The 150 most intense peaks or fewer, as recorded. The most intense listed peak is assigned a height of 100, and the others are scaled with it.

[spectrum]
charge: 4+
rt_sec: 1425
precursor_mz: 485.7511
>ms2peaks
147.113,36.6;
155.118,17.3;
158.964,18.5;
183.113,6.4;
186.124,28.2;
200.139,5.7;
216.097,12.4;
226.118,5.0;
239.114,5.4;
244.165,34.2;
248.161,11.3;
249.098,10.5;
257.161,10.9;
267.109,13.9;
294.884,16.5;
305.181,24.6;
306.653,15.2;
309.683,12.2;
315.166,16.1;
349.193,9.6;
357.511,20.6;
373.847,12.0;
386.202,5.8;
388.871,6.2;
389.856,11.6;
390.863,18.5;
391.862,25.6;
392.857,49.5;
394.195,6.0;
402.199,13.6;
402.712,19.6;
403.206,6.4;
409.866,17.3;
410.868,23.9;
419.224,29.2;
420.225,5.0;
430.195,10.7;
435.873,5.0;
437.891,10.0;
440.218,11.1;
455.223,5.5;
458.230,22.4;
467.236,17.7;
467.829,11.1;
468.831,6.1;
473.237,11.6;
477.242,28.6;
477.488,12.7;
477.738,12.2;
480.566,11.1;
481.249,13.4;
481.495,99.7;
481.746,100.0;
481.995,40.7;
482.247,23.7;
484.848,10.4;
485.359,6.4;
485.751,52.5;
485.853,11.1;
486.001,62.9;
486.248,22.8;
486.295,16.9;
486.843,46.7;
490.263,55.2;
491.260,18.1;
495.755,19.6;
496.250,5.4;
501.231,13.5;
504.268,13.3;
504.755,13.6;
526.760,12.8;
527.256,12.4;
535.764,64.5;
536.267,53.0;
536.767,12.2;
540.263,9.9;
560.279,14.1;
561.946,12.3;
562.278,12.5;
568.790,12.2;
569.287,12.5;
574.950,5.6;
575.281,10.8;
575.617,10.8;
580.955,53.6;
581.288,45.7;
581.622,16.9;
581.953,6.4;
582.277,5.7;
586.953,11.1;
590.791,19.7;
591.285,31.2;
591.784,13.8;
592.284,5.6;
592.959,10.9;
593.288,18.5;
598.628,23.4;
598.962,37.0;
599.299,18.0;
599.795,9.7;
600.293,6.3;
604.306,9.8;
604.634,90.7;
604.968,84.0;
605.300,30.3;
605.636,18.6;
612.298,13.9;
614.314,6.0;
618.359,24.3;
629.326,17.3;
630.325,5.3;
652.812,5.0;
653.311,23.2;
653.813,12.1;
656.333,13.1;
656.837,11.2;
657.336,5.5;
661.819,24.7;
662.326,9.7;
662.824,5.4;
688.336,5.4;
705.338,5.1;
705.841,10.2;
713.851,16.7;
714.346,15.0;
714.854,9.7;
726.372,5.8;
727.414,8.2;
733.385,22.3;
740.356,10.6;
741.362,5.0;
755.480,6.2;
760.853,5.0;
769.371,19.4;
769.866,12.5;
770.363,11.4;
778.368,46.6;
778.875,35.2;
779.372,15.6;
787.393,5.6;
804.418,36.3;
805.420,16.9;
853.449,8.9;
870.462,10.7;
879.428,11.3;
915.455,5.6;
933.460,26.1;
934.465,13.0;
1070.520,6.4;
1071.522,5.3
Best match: KAGKEDIQHEADKANGTK, probability 0.99
Modified residues: none
Formula: C80H134N26O30
Precursor error: -0.3 ppm
Matched intensity: 75%
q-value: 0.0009
Precursor neutral mass: 1938.975 Da
Peak annotations: 147.11 y1, 183.11 b2-NH3, 186.12 internal-GK, 200.14 b2, 239.11 internal-HE-CO, 248.16 y2, 249.10 internal-HE-H2O, 257.16 b3, 267.11 internal-HE, 305.18 y3, 306.65 b6-NH3^2, 309.68 y6^2, 315.17 b6^2, 357.51 y10^3, 386.20 internal-AGKE, 394.20 y8-NH3^2, 402.20 y4-NH3, 402.71 y8^2, 403.21 y4-NH3 isotope, 419.22 y4, 420.23 y4 isotope, 430.20 internal-GKED, 437.89 y12^3, 458.23 y9-H2O^2, 467.24 y9^2, 473.24 y5-NH3, 481.25 p-H2O^4, 481.50 p-NH3^4, 481.75 p-NH3^4 isotope, 482.00 p-NH3^4 2nd isotope, 482.25 p-NH3^4 3rd isotope, 485.75 p^4, 486.00 p^4 isotope, 486.25 p^4 2nd isotope, 490.26 y5, 495.76 b9-NH3^2, 504.27 b9^2, 526.76 y10-H2O^2, 535.76 y10^2, 536.27 y10^2 isotope, 536.77 y10^2 2nd isotope, 560.28 b10-NH3^2, 561.95 y15^3, 562.28 y15^3 isotope, 568.79 b10^2, 569.29 b10^2 isotope, 580.96 y16^3, 581.29 y16^3 isotope, 581.62 y16^3 2nd isotope, 581.95 y16^3 3rd isotope, 590.79 y11-H2O^2, 591.29 y11-NH3^2, 591.78 y11-NH3^2 isotope, 592.28 y11-NH3^2 2nd isotope, 598.63 b17^3, 598.96 b17^3 isotope, 599.30 b17^3 2nd isotope, 604.31 b11^2, 604.63 y17^3, 604.97 y17^3 isotope, 605.30 y17^3 2nd isotope, 605.64 y17^3 3rd isotope, 612.30 b6-NH3, 618.36 y6, 629.33 b6, 630.33 b6 isotope, 652.81 b12-H2O^2, 653.31 b12-NH3^2, 653.81 b12-NH3^2 isotope, 656.33 y12^2, 656.84 y12^2 isotope, 657.34 y12^2 2nd isotope, 661.82 b12^2, 662.33 b12^2 isotope, 662.82 b12^2 2nd isotope, 705.34 y13-NH3^2, 713.85 y13^2, 714.35 y13^2 isotope, 714.85 y13^2 2nd isotope, 733.39 y7, 769.37 y14-H2O^2, 769.87 y14-H2O^2 isotope, 770.36 y14-H2O^2 2nd isotope, 778.37 y14^2, 778.88 y14^2 isotope, 779.37 y14^2 2nd isotope, 787.39 y8-NH3, 804.42 y8, 805.42 y8 isotope, 853.45 b8-NH3, 870.46 b8, 915.46 y9-H2O, 933.46 y9, 934.47 y9 isotope, 1070.52 y10, 1071.52 y10 isotope

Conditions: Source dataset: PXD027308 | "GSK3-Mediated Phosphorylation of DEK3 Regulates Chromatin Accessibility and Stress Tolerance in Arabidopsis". Material from Arabidopsis thaliana was analysed. Conditions of this sample: material: seedling nuclei; time: 10 days old; genotype: DEK3 T313D-GFP (phospho-mimic); treatment: GFP immunoprecipitation; extract: anti-GFP pull-down of cross-linked nuclear extract. The proteins underwent trypsin digestion. The spectra come from Q Exactive, and fragmentation was by HCD.